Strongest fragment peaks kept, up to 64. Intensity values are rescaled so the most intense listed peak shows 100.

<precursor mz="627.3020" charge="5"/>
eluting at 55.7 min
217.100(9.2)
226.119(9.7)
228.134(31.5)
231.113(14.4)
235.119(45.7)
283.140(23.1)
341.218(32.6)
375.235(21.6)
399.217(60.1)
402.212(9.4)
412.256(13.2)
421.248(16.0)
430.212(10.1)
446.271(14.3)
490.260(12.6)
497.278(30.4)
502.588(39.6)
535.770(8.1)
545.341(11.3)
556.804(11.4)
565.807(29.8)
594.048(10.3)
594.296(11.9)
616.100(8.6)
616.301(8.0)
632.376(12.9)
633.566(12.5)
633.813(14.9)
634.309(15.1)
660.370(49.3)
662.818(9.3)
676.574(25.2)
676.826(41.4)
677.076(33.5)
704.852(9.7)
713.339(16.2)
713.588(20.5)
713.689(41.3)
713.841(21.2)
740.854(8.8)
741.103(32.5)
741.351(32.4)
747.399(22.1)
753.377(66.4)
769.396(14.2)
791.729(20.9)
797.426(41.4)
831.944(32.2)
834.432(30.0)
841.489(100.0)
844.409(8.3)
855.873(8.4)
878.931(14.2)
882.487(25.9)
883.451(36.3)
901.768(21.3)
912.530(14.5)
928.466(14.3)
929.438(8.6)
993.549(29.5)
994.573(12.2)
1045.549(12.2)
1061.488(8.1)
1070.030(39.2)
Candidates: {"GPQFGDSAPHPWVGGHPYDHPVHGIDISR": "99%"}
Mods: none
Calculated monoisotopic mass: 3131.4750 Da
Error: -0.5 ppm
Cleavages seen: 15 of 28
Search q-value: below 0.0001
Protein: Glycoside hydrolase, family 25 (Pden_2185, A1B433)
Species: Paracoccus denitrificans
Observed mass: 3131.474 Da
Residues whose order the peaks leave open: G1-Q3, G5-D6, S7-A8, P9-H10, P11-W12, G14-H16, Y18-D19, P21-V22, G24-I25, I27-R29
Identified fragments: [(753.377, "y13^2+"), (399.217, "y7^2+"), (660.370, "y6"), (235.119, "PH internal"), (797.426, "y7"), (713.689, "y19^3+"), (502.588, "y13^3+"), (1070.030, "y19^2+"), (497.278, "y9^2+"), (565.807, "y10^2+"), (993.549, "y9"), (283.140, "b3"), (375.235, "y3"), (901.768, "y25^3+"), (791.729, "y21^3+"), (634.309, "PWVGGH internal"), (928.466, "y17^2+"), (878.931, "y16^2+"), (490.260, "y4"), (556.804, "y10-18^2+"), (430.212, "b4"), (226.119, "PQ internal"), (704.852, "y12^2+"), (402.212, "a4"), (844.409, "y23^3+")]

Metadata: Organism: Paracoccus denitrificans SD1. Recorded for this sample: material: cells. Proteins were digested with trypsin. Note that the data were acquired on Orbitrap Exploris 480 with HCD fragmentation.